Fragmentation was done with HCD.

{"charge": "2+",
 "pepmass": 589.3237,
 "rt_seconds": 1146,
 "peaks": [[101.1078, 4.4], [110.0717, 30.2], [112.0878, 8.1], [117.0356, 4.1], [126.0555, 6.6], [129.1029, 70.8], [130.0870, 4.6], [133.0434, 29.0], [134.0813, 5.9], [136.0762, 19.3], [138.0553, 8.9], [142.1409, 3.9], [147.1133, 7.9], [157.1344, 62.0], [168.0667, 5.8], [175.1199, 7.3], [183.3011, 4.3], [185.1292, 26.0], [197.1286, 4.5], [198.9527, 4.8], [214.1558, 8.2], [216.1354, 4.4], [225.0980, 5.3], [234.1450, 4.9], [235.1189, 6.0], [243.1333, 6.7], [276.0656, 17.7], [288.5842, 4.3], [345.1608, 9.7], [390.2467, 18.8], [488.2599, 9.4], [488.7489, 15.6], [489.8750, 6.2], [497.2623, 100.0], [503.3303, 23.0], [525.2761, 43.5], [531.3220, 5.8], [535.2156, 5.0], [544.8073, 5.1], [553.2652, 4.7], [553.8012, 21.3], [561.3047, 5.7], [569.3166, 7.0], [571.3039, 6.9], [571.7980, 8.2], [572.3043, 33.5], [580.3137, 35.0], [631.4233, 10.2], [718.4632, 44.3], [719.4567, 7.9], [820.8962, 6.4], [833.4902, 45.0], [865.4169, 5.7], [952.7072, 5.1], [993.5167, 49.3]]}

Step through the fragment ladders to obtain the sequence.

The precursor is at m/z 589.3237, its charge is 2+, and its neutral mass is 1176.633 Da.

y ladder from the C-terminus, baseline water + proton = 19.018:
y1 147.1133: +128.0955 = K
y2 234.1450: +87.0317 = S
y3 390.2467: +156.1017 = R
y4 503.3303: +113.0836 = L/I
y5 631.4233: +128.0930 = K
y6 718.4632: +87.0399 = S
y7 833.4902: +115.0270 = D
y8 993.5167: +160.0265 = C(+57.02)
Spacing between the final y ion and MH+: 184.12 = a gap that could be A + L/I

Stepping through the b ions from the N-terminus, beginning from a proton (1.007):
b2 185.1292: +184.1219 = a gap that could be A + L/I
b3 345.1608: +160.0316 = C(+57.02)

Putting the steps together: {184.1219}C[Carbamidomethyl]DSKLRSK. This is not a full sequence. L stands for leucine or isoleucine, which have the same mass.

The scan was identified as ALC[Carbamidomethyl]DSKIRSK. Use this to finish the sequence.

AL weighs 184.121, for the gap of 184.1219.
Peptide mass: 1176.628 Da (calculated).

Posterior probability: 99%
Identified fragments: 101.1078 is K immonium, 112.0878 is R-NH3 immonium, 129.1029 is y(1)-H2O, 130.0870 is y(1)-NH3, 133.0434 is C(cam) immonium, 147.1133 is y(1), 157.1344 is a(2), 185.1292 is b(2), 216.1354 is y(2)-H2O, 234.1450 is y(2), 276.0656 is internal C[Carbamidomethyl]D, 345.1608 is b(3), 390.2467 is y(3), 488.2599 is y(8)-H2O++, 488.7489 is y(8)-NH3++, 497.2623 is y(8)++, 503.3303 is y(4), 553.8012 is y(9)++, 580.3137 is p-H2O++, 631.4233 is y(5), 718.4632 is y(6), 833.4902 is y(7), 993.5167 is y(8)